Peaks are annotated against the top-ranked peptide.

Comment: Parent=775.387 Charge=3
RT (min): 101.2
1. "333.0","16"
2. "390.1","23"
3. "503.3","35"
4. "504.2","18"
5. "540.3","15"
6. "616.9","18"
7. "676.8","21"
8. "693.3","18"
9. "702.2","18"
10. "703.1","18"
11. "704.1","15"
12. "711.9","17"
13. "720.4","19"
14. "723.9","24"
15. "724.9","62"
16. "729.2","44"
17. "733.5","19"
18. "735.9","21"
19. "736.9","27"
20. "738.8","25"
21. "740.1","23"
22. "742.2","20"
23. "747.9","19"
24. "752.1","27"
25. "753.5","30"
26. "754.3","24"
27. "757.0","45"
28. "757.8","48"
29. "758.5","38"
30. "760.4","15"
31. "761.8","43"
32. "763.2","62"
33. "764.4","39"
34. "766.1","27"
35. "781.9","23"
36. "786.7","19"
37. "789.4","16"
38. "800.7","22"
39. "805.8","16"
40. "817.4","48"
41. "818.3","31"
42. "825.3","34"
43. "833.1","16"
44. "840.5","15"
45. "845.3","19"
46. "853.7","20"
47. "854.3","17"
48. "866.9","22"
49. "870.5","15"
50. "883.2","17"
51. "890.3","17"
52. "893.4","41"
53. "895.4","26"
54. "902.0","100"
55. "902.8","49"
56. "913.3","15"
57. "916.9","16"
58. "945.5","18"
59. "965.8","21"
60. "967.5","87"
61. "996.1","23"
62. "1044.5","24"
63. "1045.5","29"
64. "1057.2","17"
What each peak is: none
Assignment: unassigned

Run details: Enzymatic digestion was performed using trypsin. Fragmentation | CID. Fragment tolerance: 0.5 m/z.